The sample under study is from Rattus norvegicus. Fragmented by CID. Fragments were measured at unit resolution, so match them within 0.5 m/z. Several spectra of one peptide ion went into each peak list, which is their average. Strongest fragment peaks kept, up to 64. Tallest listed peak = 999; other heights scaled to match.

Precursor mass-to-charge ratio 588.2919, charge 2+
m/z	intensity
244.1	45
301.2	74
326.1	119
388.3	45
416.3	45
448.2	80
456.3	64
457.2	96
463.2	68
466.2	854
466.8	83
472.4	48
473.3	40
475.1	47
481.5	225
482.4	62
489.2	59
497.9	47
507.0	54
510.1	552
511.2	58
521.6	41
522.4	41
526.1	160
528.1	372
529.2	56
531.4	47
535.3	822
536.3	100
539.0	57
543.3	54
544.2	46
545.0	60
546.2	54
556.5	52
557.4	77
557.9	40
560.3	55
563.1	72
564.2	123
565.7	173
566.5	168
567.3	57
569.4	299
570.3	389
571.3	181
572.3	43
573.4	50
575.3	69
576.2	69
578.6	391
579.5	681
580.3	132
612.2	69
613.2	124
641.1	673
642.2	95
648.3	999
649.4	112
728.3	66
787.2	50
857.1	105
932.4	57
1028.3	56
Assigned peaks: y_2+ at 244.1 | y_3+ at 301.2 | y_4+ at 448.2 | y_5+ at 535.3 | y_6+ at 648.3 | y_9++ at 466.2 | b_5+ at 528.1 | b_6+ at 641.1 | b_7+ at 728.3 | b_9+ at 932.4 | y_9-H2O++ at 457.2 | b_5-H2O+ at 510.1 | a_6+ at 613.2 | precursor-H2O++ at 579.5 | b_5-H2O+ M+1 at 511.2 | b_5+ M+1 at 529.2 | y_5+ M+1 at 536.3 | b_6+ M+1 at 642.2 | y_6+ M+1 at 649.4
Putative IDs:
* C[Pyro-carbamidomethyl]TPSVISFGPK, 99%
Calculated monoisotopic mass: 1174.5692 Da
Bonds covered: 6 of 10
Taxon: Rattus norvegicus